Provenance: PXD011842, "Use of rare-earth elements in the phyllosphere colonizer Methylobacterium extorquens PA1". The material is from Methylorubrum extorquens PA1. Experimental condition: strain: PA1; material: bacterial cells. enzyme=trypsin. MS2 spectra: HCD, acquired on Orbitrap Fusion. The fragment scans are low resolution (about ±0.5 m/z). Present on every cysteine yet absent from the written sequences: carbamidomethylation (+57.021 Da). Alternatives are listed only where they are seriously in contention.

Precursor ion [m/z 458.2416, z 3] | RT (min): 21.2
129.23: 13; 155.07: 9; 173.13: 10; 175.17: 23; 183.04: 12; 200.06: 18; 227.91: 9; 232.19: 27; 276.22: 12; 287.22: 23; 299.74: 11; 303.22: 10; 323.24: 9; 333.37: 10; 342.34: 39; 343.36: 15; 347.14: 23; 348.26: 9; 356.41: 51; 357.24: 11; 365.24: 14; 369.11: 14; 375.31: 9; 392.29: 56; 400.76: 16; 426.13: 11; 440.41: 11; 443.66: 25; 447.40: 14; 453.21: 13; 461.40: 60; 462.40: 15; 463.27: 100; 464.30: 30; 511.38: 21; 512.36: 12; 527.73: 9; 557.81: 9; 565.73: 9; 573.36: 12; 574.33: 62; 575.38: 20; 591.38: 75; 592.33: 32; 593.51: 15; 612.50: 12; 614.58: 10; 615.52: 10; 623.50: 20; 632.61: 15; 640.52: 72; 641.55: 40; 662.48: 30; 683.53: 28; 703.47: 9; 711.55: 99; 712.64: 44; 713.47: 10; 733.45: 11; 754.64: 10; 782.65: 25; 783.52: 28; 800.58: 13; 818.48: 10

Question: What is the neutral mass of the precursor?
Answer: Mass (neutral) 1371.703 Da, computed as (m/z − 1.00728) × 3.

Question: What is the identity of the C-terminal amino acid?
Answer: The residue is arginine (R).

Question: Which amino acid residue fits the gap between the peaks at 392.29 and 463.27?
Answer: The spacing of 70.98 matches alanine (A), whose residue mass is 71.04.

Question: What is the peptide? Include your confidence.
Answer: {"IRAVAEAAQACGR": 0.99}

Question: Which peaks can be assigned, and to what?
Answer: y1 175.17, y2 or y4^2 232.19, b7^2 356.41, y3 392.29, b4 440.41, y4 463.27, y4 13C 464.30, b5 511.38, y5-18 573.36, y5-17 574.33, y5-17 13C 575.38, y5 591.38, y5 13C 592.33, b6 640.52, b6 13C 641.55, y6 662.48, b7 711.55, b7 13C 712.64, y7 733.45, b8 782.65

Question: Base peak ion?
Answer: Peak at m/z 463.27, assigned y4: the last 4 residues (ACGR), charge 1+.

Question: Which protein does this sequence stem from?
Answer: MBL fold metallo-hydrolase (BK022_09665, A0A1S1PA35), residues 243 to 255; the same sequence is also encoded elsewhere (other genes: 1).